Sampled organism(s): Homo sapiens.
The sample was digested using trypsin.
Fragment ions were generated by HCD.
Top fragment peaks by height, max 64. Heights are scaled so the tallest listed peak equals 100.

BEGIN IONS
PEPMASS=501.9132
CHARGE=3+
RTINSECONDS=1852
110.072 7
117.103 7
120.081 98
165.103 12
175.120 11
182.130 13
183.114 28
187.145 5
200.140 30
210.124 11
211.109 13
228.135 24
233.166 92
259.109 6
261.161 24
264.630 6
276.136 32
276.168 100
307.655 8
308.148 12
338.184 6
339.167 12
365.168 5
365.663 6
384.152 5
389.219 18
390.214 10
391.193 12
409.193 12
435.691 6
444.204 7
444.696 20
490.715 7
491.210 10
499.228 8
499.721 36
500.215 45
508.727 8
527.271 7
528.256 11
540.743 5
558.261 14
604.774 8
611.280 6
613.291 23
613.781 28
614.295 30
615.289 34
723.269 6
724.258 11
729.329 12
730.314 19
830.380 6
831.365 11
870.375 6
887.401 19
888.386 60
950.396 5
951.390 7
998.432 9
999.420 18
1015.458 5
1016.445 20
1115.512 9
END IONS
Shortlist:
  LFQVQGTDSHN[Deamidated]TR: 99%
PTMs: deamidation on N11
Elemental formula: C63H98N20O23
Precursor error: +4.3 ppm
Explained intensity: 73%
Backbone bonds with an ion: 11 of 12
Protein match: Villin-like protein (VILL, O15195)
Labelled peaks:
ion	m/z
y1	175.120
y2	276.168
y3	391.193
y4	528.256
y4^2+	264.630
y5	615.289
y5^2+	308.148
y6	730.314
y6^2+	365.663
y7	831.365
y8	888.386
y8^2+	444.696
y9	1016.445
y9^2+	508.727
y10	1115.512
y10^2+	558.261
b2	261.161
b3	389.219
y8-H2O	870.375
y8-H2O^2+	435.691
y9-H2O	998.432
y9-NH3	999.420
y9-H2O^2+	499.721
y9-NH3^2+	500.215
y11-H2O^2+	613.291
y11-NH3^2+	613.781
a2	233.166
QV-CO internal	200.140
QV internal	228.135
FQ internal	276.136
immonium H	110.072
immonium F	120.081